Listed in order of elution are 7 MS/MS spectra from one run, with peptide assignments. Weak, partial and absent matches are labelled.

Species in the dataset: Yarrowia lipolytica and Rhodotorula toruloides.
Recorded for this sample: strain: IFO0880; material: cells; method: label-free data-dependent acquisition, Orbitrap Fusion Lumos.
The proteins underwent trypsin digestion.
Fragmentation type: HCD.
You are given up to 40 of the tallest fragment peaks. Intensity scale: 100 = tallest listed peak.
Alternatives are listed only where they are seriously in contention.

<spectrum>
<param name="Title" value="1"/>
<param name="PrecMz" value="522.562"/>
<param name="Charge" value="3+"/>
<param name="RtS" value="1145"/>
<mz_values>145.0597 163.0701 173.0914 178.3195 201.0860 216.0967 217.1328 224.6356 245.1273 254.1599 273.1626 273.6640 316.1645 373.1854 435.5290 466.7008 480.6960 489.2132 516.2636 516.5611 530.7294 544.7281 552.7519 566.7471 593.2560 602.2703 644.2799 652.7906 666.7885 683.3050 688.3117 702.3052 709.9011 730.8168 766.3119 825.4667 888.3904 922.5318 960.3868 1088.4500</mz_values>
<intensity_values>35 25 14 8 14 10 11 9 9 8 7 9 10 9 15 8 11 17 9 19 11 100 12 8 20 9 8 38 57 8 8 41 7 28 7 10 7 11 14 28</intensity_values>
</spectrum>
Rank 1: AEAQHNDGHQPFAGS
Certainty: 0.99
Other possibilities: none
Modified residues: none | Precursor neutral mass: 1564.664 Da
Fragment assignments: 544.7281 b10^2, 666.7885 b12^2, 702.3052 b13^2, 145.0597 y2-H2O, 1088.4500 b10, 730.8168 b14^2, 163.0701 y2, 593.2560 b11^2, 516.5611 precursor-H2O^3, 201.0860 b2, 173.0914 a2, 960.3868 b9, 480.6960 b9^2, 217.1328 internal PF-CO, 316.1645 internal PFA, 216.0967 y3-H2O, 245.1273 internal PF, 373.1854 internal QPF, 683.3050 y13^2, 766.3119 b7

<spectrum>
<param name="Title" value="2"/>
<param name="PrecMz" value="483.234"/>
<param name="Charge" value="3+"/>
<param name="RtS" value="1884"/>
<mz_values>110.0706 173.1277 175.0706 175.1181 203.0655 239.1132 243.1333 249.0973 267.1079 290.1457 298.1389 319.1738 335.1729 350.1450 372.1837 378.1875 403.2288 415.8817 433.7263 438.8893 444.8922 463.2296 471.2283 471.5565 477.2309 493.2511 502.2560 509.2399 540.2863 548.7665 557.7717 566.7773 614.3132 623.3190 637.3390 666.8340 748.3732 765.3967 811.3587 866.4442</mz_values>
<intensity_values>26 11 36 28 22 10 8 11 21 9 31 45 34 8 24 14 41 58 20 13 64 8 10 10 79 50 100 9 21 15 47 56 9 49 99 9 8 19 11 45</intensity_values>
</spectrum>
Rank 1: DSLEHTQPHLDR
Certainty: 0.99
Other possibilities: none
Modified residues: none | Precursor neutral mass: 1446.680 Da
Fragment assignments: 502.2560 y8^2, 637.3390 y5, 477.2309 precursor-H2O^3, 444.8922 y11^3, 415.8817 y10^3, 566.7773 y9^2, 493.2511 y8-H2O^2, 623.3190 y10^2, 557.7717 y9-H2O^2, 319.1738 y5^2, 866.4442 y7, 403.2288 y3, 175.0706 a2, 298.1389 b3-H2O, 175.1181 y1, 110.0706 immonium H, 203.0655 b2, 267.1079 internal EH, 540.2863 y4, 433.7263 y7^2, 765.3967 y6, 378.1875 y9^3, 249.0973 internal EH-H2O, 811.3587 b7, 239.1132 internal HT, 666.8340 y11^2, 290.1457 y2, 614.3132 y10-H2O^2, 243.1333 internal LE, 463.2296 internal PHLD, 748.3732 y6-NH3

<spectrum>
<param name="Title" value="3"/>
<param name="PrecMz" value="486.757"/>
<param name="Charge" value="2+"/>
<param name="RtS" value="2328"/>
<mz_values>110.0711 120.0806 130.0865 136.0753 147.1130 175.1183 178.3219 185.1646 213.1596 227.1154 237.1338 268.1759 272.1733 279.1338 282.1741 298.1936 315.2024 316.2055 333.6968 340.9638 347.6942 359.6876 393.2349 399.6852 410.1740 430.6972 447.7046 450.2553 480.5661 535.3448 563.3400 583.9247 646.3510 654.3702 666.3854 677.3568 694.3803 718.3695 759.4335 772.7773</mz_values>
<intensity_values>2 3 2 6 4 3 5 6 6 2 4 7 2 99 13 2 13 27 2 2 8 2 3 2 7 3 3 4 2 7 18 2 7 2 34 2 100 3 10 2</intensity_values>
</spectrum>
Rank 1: RVHGLMPY
Certainty: 0.90
Other possibilities: none
Modified residues: none | Precursor neutral mass: 971.499 Da
Fragment assignments: 694.3803 b6, 279.1338 y2, 666.3854 a6, 563.3400 b5, 282.1741 b5^2, 347.6942 b6^2, 535.3448 a5, 410.1740 y3, 136.0753 immonium Y, 450.2553 b4, 237.1338 internal VH, 393.2349 b3, 110.0711 immonium H, 677.3568 b6-NH3

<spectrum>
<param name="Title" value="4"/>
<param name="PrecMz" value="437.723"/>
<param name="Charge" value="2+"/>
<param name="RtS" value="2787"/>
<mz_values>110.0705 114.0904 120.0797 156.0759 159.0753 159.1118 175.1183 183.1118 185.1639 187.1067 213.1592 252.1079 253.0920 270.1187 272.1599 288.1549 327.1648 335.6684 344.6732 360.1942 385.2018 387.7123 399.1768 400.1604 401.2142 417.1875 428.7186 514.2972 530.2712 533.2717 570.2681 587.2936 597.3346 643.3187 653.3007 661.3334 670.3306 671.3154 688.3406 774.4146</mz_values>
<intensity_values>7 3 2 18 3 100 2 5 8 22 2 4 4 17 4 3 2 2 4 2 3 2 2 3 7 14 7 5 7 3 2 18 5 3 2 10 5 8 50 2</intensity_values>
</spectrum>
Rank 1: SVTGLFNH
Certainty: 0.99
Other possibilities: none
Modified residues: none | Precursor neutral mass: 873.431 Da
Fragment assignments: 159.1118 a2, 688.3406 y6, 187.1067 b2, 587.2936 y5, 156.0759 y1, 270.1187 y2, 417.1875 y3, 671.3154 y6-NH3, 110.0705 immonium H, 428.7186 precursor-H2O^2, 530.2712 y4, 670.3306 y6-H2O, 272.1599 internal TGL, 253.0920 y2-NH3, 344.6732 y6^2, 252.1079 y2-H2O, 385.2018 y7-H2O^2, 400.1604 y3-NH3, 159.0753 internal TG, 288.1549 b3, 120.0797 immonium F, 570.2681 y5-NH3, 399.1768 y3-H2O, 327.1648 b4-H2O, 335.6684 y6-H2O^2

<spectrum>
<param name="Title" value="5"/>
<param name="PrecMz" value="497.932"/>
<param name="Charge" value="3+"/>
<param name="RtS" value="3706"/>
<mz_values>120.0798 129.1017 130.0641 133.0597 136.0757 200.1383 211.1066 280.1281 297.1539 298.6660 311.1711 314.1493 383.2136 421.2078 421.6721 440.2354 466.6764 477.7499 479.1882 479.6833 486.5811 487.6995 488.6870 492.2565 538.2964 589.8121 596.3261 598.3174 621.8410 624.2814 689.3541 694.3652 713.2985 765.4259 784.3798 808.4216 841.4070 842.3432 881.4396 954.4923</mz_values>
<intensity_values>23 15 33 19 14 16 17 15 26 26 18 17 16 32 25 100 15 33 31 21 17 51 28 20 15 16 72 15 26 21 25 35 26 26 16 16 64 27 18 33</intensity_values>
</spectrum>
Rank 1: NLS(-h2o)QLIGGMGVGHAR
Certainty: 0.90
Other possibilities: none
Modified residues: dehydration on S3 | Precursor neutral mass: 1490.774 Da
Fragment assignments: 440.2354 y4, 596.3261 y6, 841.4070 y9, 954.4923 y10, 477.7499 y10^2, 421.2078 y9^2, 765.4259 b8, 297.1539 b3, 298.6660 y6^2, 492.2565 precursor-NH3^3, 311.1711 internal LS(-h2o)Q, 211.1066 b2-NH3, 784.3798 y8, 383.2136 y3, 589.8121 y12-NH3^2, 200.1383 a2, 538.2964 b5, 598.3174 y12^2, 280.1281 b3-NH3

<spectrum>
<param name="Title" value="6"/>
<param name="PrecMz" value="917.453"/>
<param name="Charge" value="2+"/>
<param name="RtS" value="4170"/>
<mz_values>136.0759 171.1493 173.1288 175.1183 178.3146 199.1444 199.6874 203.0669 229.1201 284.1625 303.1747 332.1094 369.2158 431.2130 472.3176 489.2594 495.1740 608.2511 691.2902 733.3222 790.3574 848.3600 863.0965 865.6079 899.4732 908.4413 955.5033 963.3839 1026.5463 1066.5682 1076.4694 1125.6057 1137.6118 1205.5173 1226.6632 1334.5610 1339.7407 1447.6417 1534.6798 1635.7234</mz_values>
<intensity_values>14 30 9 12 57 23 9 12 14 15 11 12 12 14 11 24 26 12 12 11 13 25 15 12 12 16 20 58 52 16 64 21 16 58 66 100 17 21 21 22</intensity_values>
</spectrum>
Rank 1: YSDEITVATQHPFLAAA
Certainty: 0.90
Other possibilities: none
Modified residues: none | Precursor neutral mass: 1832.891 Da
Fragment assignments: 1226.6632 y12, 1026.5463 y10, 495.1740 b4, 1125.6057 y11, 955.5033 y9, 1339.7407 y13, 908.4413 precursor-H2O^2, 136.0759 immonium Y, 790.3574 b7-H2O, 332.1094 internal SDE, 608.2511 b5, 691.2902 b6-H2O

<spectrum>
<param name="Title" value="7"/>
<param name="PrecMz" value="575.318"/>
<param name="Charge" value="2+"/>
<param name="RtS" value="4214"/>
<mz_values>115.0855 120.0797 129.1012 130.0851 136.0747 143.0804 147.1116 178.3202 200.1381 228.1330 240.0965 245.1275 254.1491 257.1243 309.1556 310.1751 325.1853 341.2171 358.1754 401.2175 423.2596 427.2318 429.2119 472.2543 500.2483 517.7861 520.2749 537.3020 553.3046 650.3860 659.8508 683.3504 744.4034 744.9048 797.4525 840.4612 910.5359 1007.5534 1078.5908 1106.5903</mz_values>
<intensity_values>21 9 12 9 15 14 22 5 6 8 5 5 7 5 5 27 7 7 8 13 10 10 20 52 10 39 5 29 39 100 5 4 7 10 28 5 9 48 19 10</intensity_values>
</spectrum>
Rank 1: AAN(-nh3)IFINLYK
Certainty: 0.75
Other possibilities: none
Precursor neutral mass: 1148.621 Da
Fragment assignments: 650.3860 y5, 472.2543 a5, 1007.5534 y8, 537.3020 y4, 797.4525 y6, 310.1751 y2, 147.1116 y1, 115.0855 a2, 429.2119 internal AN(-nh3)IF, 1078.5908 y9, 136.0747 immonium Y, 143.0804 b2, 129.1012 y1-H2O, 423.2596 y3, 500.2483 b5, 130.0851 y1-NH3, 120.0797 immonium F, 910.5359 y7, 228.1330 internal IN, 358.1754 internal N(-nh3)IF, 341.2171 internal INL, 200.1381 internal IN-CO, 840.4612 b8, 520.2749 y4-NH3, 240.0965 b3